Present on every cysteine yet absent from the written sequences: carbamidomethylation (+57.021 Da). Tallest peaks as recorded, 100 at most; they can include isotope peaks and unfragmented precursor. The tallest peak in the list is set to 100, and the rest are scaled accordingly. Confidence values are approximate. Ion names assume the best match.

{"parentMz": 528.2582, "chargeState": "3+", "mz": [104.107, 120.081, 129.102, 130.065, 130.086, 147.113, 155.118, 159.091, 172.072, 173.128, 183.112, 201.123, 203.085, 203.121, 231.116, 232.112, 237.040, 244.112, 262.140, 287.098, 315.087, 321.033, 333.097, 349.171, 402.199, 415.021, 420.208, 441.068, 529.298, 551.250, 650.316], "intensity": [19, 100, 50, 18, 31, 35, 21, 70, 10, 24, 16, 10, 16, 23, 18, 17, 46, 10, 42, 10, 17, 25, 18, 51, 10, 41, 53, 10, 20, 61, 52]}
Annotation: 147.113 y1; 262.140 y2; 349.171 y3; 420.208 y4; 551.250 y5; 650.316 y6; 129.102 y1-H2O; 130.086 y1-NH3; 402.199 y4-H2O; 172.072 internal NG; 173.128 internal SI-CO; 183.112 internal SI-H2O; 201.123 internal SI; 203.085 internal MA; 203.121 internal VM-CO; 231.116 internal VM; 287.098 internal NGD; 120.081 imm(F); 159.091 imm(W)
Plausible peptides:
  LNGDWFSIVMASDK, probability 90%
Modified residues: none | Molecular formula: C71H107N17O22S | Precursor neutral mass: 1581.753 Da

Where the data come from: The sample material stems from Rattus norvegicus. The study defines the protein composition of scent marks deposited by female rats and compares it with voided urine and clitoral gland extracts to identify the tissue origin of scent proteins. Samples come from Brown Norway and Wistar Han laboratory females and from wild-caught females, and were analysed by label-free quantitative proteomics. Sample conditions: method: nanoLC-MS/MS, data-dependent acquisition, label-free. Proteolysis was carried out with trypsin.